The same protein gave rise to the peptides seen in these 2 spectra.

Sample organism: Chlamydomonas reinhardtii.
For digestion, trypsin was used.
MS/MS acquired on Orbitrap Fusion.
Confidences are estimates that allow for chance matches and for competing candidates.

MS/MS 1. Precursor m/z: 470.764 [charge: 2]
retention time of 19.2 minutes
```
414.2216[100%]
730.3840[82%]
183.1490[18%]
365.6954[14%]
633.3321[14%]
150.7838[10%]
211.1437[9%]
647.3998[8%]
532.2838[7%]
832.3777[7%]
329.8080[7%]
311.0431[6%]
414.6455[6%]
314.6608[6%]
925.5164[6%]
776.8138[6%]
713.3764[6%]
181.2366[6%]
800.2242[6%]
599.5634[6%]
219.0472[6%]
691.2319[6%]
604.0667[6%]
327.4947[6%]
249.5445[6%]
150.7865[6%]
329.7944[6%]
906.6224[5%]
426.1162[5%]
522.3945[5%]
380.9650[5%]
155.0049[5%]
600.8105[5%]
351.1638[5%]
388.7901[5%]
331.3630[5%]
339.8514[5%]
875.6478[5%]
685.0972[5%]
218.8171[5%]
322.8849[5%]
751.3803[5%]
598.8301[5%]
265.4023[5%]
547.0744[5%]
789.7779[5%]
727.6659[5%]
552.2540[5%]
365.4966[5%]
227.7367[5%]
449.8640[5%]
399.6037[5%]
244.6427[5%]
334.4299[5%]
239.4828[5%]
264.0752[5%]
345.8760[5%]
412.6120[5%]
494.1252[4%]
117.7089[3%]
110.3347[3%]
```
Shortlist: {"IPPTATQGR": "near certain, 99%"}
What each peak is:
```
414.2216[100%] <y8^2+>
730.3840[82%] <y7>
183.1490[18%] <a2>
365.6954[14%] <y7^2+>
633.3321[14%] <y6>
150.7838[10%] <?>
211.1437[9%] <b2>
647.3998[8%] <?>
532.2838[7%] <y5>
832.3777[7%] <?>
329.8080[7%] <?>
311.0431[6%] <?>
414.6455[6%] <?>
314.6608[6%] <?>
925.5164[6%] <?>
776.8138[6%] <?>
713.3764[6%] <?>
181.2366[6%] <?>
800.2242[6%] <?>
599.5634[6%] <?>
219.0472[6%] <?>
691.2319[6%] <?>
604.0667[6%] <?>
327.4947[6%] <?>
249.5445[6%] <?>
150.7865[6%] <?>
329.7944[6%] <?>
906.6224[5%] <?>
426.1162[5%] <?>
522.3945[5%] <?>
380.9650[5%] <?>
155.0049[5%] <?>
600.8105[5%] <?>
351.1638[5%] <?>
388.7901[5%] <?>
331.3630[5%] <?>
339.8514[5%] <?>
875.6478[5%] <?>
685.0972[5%] <?>
218.8171[5%] <?>
322.8849[5%] <?>
751.3803[5%] <?>
598.8301[5%] <?>
265.4023[5%] <?>
547.0744[5%] <?>
789.7779[5%] <?>
727.6659[5%] <?>
552.2540[5%] <?>
365.4966[5%] <?>
227.7367[5%] <?>
449.8640[5%] <?>
399.6037[5%] <?>
244.6427[5%] <?>
334.4299[5%] <?>
239.4828[5%] <?>
264.0752[5%] <?>
345.8760[5%] <?>
412.6120[5%] <?>
494.1252[4%] <?>
117.7089[3%] <?>
110.3347[3%] <?>
```

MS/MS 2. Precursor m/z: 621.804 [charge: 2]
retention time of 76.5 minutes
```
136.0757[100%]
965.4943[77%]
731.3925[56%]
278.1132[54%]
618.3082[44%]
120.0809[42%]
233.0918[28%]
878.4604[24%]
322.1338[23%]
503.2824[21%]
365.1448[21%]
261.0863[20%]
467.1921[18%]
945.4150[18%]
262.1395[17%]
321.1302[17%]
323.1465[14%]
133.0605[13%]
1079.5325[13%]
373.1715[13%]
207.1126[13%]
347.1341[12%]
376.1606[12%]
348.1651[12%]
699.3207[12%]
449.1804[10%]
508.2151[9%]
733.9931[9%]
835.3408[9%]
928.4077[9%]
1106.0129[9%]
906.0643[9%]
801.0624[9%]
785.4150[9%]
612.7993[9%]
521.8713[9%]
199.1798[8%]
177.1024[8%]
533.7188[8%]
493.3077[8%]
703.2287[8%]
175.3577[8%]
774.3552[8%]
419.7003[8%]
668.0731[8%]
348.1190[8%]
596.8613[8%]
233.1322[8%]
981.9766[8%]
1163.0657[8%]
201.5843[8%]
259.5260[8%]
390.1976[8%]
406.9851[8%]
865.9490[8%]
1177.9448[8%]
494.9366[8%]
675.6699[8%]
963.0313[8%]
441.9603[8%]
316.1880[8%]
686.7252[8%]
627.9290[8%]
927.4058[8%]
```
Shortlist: {"YNSFIDLQDK": "near certain, 99%"}
What each peak is:
```
136.0757[100%] <Y immonium>
965.4943[77%] <y8>
731.3925[56%] <y6>
278.1132[54%] <b2>
618.3082[44%] <y5>
120.0809[42%] <F immonium>
233.0918[28%] <?>
878.4604[24%] <y7>
322.1338[23%] <?>
503.2824[21%] <y4>
365.1448[21%] <b3>
261.0863[20%] <b2-NH3>
467.1921[18%] <?>
945.4150[18%] <?>
262.1395[17%] <y2>
321.1302[17%] <?>
323.1465[14%] <?>
133.0605[13%] <?>
1079.5325[13%] <y9>
373.1715[13%] <y3-NH3>
207.1126[13%] <?>
347.1341[12%] <b3-H2O>
376.1606[12%] <?>
348.1651[12%] <?>
699.3207[12%] <?>
449.1804[10%] <?>
508.2151[9%] <?>
733.9931[9%] <?>
835.3408[9%] <?>
928.4077[9%] <?>
1106.0129[9%] <?>
906.0643[9%] <?>
801.0624[9%] <?>
785.4150[9%] <?>
612.7993[9%] <p-H2O^2+>
521.8713[9%] <?>
199.1798[8%] <?>
177.1024[8%] <?>
533.7188[8%] <?>
493.3077[8%] <?>
703.2287[8%] <?>
175.3577[8%] <?>
774.3552[8%] <?>
419.7003[8%] <?>
668.0731[8%] <?>
348.1190[8%] <b3-NH3>
596.8613[8%] <?>
233.1322[8%] <?>
981.9766[8%] <?>
1163.0657[8%] <?>
201.5843[8%] <?>
259.5260[8%] <?>
390.1976[8%] <y3>
406.9851[8%] <?>
865.9490[8%] <?>
1177.9448[8%] <?>
494.9366[8%] <?>
675.6699[8%] <?>
963.0313[8%] <?>
441.9603[8%] <?>
316.1880[8%] <?>
686.7252[8%] <?>
627.9290[8%] <?>
927.4058[8%] <?>
```

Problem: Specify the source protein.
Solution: phenylalanine--tRNA ligase (CHLRE_13g603900v5, A0A2K3D1B0).

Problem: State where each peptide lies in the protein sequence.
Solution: YNSFIDLQDK (148-157), IPPTATQGR (394-402).

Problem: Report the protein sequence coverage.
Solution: Coverage by residue: 19 of 625 (3%).